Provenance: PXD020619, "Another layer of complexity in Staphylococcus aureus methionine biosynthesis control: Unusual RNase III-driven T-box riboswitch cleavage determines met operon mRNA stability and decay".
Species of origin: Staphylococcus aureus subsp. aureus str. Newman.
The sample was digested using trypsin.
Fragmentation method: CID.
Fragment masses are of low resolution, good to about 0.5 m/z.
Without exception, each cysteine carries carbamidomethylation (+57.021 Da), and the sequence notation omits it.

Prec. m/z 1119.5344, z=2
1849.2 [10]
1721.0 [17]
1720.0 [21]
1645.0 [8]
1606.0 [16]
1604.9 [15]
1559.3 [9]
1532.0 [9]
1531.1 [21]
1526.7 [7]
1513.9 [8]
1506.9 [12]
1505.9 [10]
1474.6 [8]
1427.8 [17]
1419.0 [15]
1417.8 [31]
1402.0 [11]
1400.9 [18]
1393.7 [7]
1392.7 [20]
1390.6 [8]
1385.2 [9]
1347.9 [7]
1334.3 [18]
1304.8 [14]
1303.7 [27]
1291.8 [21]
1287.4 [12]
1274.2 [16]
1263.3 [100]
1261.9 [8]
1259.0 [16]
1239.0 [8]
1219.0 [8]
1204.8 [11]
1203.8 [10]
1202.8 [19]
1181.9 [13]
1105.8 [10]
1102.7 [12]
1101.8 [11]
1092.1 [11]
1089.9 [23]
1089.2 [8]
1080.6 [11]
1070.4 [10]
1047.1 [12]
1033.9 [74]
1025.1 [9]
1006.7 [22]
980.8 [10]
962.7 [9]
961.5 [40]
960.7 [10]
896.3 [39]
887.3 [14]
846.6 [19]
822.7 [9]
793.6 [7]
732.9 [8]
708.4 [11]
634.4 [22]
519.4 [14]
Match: GDCDFLLNTLKDIVDENEK
Chance of being right: 99%
Also possible: n/a
PTMs: only the fixed ones; Elemental formula: C95H152N24O36S; Monoisotopic mass: 2237.0522 Da; Backbone bonds with an ion: 12 of 18; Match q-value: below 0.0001; Organism: Staphylococcus aureus; Order taken from the database: G1-D2, C3-D4, L10-K11, E16-K19
Matched peaks: y4 at 519.4 | y5 at 634.4 | b6 at 708.4 | a7 at 793.6 | y14++ at 822.7 | y7 at 846.6 | y15-H2O++ at 887.3 | y15++ at 896.3 | y8 at 961.5 | y8 13C at 962.7 | y17++ at 1033.9 | y10 at 1202.8 | y10 13C at 1203.8 | y11 at 1303.7 | y11 13C at 1304.8 | b12 at 1392.7 | b12 13C at 1393.7 | y12-NH3 at 1400.9 | y12-NH3 13C at 1402.0 | y12 at 1417.8 | y12 13C at 1419.0 | b13 at 1505.9 | b13 13C at 1506.9 | y13-NH3 at 1513.9 | b14 at 1604.9 | b14 13C at 1606.0 | b15 at 1720.0 | b15 13C at 1721.0